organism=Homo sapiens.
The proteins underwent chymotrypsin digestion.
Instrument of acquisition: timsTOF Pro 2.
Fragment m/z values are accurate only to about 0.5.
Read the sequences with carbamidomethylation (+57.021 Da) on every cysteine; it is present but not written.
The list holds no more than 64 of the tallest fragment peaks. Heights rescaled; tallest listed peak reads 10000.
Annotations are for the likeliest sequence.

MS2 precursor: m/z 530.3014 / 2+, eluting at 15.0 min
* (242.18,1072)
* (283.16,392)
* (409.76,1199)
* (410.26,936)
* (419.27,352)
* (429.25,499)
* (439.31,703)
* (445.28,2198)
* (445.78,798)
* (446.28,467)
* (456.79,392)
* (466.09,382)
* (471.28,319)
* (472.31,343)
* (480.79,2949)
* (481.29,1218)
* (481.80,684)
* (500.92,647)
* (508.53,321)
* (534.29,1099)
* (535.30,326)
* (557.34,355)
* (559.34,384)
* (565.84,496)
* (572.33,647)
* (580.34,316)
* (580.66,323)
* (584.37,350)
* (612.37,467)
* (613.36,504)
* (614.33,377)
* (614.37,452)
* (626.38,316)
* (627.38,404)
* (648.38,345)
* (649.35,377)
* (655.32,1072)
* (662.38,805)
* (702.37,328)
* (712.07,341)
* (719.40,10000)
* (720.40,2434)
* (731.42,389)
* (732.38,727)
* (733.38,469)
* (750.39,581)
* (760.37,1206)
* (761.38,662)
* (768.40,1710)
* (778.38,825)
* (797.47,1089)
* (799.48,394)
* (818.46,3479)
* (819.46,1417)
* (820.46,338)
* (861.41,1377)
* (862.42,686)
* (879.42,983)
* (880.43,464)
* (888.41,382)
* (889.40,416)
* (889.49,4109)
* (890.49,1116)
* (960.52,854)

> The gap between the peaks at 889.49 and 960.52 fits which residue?
Here the gap is 71.03, a match for alanine (A) with its residue mass of 71.04.

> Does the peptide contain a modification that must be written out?
No modifications to list.

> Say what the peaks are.
419.27,y3
534.29,y4
662.38,y5
719.40,y6
818.46,y7
409.76,y7(2+)
889.49,y8
445.28,y8(2+)
960.52,y9
480.79,y9(2+)
242.18,b3
797.47,b8
702.37,y6-NH3
613.36,a7
535.30,y4 isotope
720.40,y6 isotope
819.46,y7 isotope
890.49,y8 isotope

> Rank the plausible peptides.
VAAVGKDRPF (99%)

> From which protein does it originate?
Prostaglandin E synthase 2 (PTGES2, Q9H7Z7), residues 315 to 324.

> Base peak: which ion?
You are looking at y6 at m/z 719.40, which corresponds to the last 6 residues (GKDRPF), charge 1+.

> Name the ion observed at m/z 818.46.
The peak at m/z 818.46 is assigned to y7, which represents the last 7 residues (VGKDRPF), charge 1+.